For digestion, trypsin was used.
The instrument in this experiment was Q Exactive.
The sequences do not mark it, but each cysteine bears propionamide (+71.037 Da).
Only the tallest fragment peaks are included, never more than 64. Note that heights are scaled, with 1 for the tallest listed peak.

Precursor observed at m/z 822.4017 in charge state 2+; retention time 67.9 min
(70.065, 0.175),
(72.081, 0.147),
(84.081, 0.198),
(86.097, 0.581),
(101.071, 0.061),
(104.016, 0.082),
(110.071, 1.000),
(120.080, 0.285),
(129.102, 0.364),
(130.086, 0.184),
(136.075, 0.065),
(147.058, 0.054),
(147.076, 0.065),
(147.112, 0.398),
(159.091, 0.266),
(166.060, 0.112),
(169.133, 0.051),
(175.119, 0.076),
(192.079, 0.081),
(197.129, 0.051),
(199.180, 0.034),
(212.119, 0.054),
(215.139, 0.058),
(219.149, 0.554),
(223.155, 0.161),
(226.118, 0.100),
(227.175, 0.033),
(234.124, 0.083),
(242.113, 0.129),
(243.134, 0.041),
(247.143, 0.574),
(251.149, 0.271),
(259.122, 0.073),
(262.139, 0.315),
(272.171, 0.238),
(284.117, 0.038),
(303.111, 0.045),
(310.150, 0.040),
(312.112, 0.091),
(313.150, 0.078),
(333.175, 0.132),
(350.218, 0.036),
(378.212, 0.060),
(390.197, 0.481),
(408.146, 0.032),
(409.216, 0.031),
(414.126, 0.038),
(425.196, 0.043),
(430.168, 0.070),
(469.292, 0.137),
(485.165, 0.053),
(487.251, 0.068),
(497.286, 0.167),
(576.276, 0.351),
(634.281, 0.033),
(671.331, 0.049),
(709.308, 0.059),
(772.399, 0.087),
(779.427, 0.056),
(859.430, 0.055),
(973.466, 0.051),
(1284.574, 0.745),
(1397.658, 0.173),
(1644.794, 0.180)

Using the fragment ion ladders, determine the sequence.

Precursor m/z 822.4017, charge 2+, neutral mass 1642.789 Da.

With water plus a proton (19.018) as the starting point, the y ladder from the C-terminus reads:
y1 147.112: +128.094 = K
y2 262.139: +115.027 = D
y3 333.175: +71.036 = A
y4 390.197: +57.022 = G
y5 576.276: +186.079 = W
y7 772.399: +196.123 = a gap that may be P + V (this step gives no order)
y8 859.430: +87.031 = S
y9 973.466: +114.036 = N
y11 1284.574: +311.108 = a gap that may be C(+71.04) + H (this step gives no order)
y12 1397.658: +113.084 = L/I
The whole peptide (MH+) lies 246.14 above the last y ion, matching a gap that may be F + V (this step gives no order)

Take a proton (1.007) as the start and read the b series from the N-terminus:
b2 247.143: +246.136 = a gap that may be F + V (this step gives no order)
b4 497.286: +250.143 = a gap that may be H + L/I (this step gives no order)
b5 671.331: +174.045 = C(+71.04)

Across the two ladders, b 497.286 to the complement of y 1284.574: 137.06 = H

That gives [gap 246.136]LHCNS[gap 196.123]WGADK; these steps do not settle the rest. Each L may be isoleucine.

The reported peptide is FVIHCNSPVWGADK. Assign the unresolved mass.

Gap 246.136 -> FV (246.137)
Gap 196.123 -> PV (196.121)
Peptide mass: 1642.793 Da (calculated).

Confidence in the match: 99%
Peak annotations: 70.07 = Imm-P; 72.08 = Imm-V; 84.08 = Imm-K-NH3; 86.10 = Imm-L/I; 110.07 = Imm-H; 120.08 = Imm-F; 129.10 = y1-H2O; 130.09 = y1-NH3; 147.11 = y1; 159.09 = Imm-W; 169.13 = internal PV-CO; 197.13 = internal PV; 219.15 = a2; 223.16 = internal IH-CO; 247.14 = b2; 251.15 = internal IH; 262.14 = y2; 284.12 = internal HC-CO; 312.11 = internal HC; 333.18 = y3; 350.22 = internal VIH; 390.20 = y4; 425.20 = internal IHC; 430.17 = internal WGAD; 469.29 = a4; 497.29 = b4; 576.28 = y5; 634.28 = y11-NH3++; 671.33 = b5; 772.40 = y7; 859.43 = y8; 973.47 = y9; 1284.57 = y11; 1397.66 = y12